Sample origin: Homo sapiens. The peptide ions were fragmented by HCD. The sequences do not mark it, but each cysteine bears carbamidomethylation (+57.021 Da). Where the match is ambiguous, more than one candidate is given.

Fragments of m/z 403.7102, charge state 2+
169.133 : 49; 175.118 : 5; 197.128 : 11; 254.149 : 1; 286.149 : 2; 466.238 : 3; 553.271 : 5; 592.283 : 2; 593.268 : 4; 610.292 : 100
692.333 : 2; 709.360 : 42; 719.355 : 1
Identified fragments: y1 +R at 175.118; y3 +YQ at 466.238; y4 +S at 553.271; y5 +G at 610.292; y6 +V at 709.360; b2 +PV at 197.128; b3 +G at 254.149; y2-NH3 at 286.149; y5-H2O at 592.283; y5-NH3 at 593.268; y6-NH3 at 692.333; a2 at 169.133
Top candidate: PVGSYQR
Confidence: high
Formula: C35H55N11O11
Monoisotopic mass: 805.4083 Da
Mass error: -3.0 ppm
Cleavages seen: 5 of 6